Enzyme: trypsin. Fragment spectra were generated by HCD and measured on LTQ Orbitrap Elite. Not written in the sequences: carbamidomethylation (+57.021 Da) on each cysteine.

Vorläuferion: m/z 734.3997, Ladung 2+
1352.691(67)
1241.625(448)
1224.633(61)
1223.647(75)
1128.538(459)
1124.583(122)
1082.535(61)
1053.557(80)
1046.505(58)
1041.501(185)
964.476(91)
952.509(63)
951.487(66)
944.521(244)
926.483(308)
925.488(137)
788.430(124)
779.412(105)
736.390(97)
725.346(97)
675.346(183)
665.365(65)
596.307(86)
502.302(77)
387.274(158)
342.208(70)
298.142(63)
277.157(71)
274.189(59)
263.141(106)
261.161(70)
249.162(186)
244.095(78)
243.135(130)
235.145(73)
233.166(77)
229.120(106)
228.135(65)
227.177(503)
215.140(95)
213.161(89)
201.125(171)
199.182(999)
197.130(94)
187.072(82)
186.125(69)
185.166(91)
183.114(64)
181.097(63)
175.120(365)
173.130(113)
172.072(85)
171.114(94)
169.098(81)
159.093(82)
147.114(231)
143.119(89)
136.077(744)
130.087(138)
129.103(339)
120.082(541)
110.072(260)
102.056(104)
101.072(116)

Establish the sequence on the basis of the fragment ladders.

The neutral mass is 1466.785 Da for the 2+ precursor at m/z 734.3997.

The y series is read from the C-terminus and starts from water plus a proton (19.018):
y1 175.120: +156.102 = R
y3 387.274: +212.154 = a gap that fits L/I + V (order open)
y4 502.302: +115.028 = D
y5 665.365: +163.063 = Y
y6 779.412: +114.047 = N
y7 926.483: +147.071 = F
y8 1041.501: +115.018 = D
y9 1128.538: +87.037 = S
y10 1241.625: +113.087 = L/I
How far from the last y ion to MH+? 226.17 = a gap consistent with L/I + L/I

Partial sequence: [226.17 Da]LSDFNYD[212.154 Da]R. L stands for leucine or isoleucine, which have the same mass.

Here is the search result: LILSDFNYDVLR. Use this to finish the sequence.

The gap of 226.17 is LI, calculated 226.168.
The gap of 212.154 is VL, calculated 212.152.
Peptide mass: 1466.777 Da (calculated).

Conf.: confident, 99%
Explained peaks: a2 = 199.18, imm(Y) = 136.08, imm(F) = 120.08, b2 = 227.18, y9 = 1128.54, y10 = 1241.63, y1 = 175.12, y7 = 926.48, y8 = 1041.50, int. LS = 201.13, y3 = 387.27, int. LS-28 = 173.13, y6 = 779.41, int. VL-28 = 185.17, int. VL = 213.16, y4 = 502.30, y5 = 665.37, int. LS-18 = 183.11